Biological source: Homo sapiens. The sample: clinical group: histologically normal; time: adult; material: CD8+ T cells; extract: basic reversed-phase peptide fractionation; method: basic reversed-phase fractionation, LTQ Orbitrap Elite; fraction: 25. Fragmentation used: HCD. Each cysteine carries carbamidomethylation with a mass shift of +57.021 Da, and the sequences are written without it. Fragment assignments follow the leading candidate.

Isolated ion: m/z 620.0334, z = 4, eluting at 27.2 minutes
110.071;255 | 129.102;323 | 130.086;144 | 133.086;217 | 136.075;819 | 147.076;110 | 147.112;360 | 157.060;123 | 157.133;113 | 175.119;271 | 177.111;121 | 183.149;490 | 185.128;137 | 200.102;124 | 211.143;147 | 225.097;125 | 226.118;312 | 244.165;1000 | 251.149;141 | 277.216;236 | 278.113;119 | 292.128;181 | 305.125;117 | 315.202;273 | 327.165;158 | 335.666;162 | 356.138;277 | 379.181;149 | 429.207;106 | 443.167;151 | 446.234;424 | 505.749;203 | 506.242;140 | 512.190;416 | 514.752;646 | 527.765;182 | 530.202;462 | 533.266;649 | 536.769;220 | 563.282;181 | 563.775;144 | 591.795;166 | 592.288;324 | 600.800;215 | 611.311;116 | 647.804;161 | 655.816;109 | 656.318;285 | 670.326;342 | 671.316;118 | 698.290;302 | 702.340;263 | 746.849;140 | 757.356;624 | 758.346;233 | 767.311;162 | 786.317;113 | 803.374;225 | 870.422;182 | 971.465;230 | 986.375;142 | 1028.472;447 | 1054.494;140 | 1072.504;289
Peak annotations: imm. H (110.071) | imm. Y (136.075) | y1 (175.119) | int. HS (225.097) | int. NY (278.113) | int. YQ (292.128) | b6-H2O^2 (305.125) | y6^2 (335.666) | b3 (356.138) | y7^2 (379.181) | y4-NH3 (429.207) | b4 (443.167) | y4 (446.234) | b5-H2O (512.190) | y10-H2O^2 (527.765) | b5 (530.202) | y5 (533.266) | y10^2 (536.769) | y11-H2O^2 (591.795) | y11-NH3^2 (592.288) | y11^2 (600.800) | y12-H2O^2 (655.816) | y12-NH3^2 (656.318) | y6 (670.326) | b7 (698.290) | y7 (757.356) | b8-H2O (767.311) | y14^2 (803.374)
Candidates, best first:
- SMHSSPASSNYQQTTISHSPSSR (prob. 0.99)
Mods: none; Molecular formula: C100H157N33O39S; Precursor mass error: +0.3 ppm; Intensity explained: 48%; Taxon: Homo sapiens; Measured neutral mass: 2476.104 Da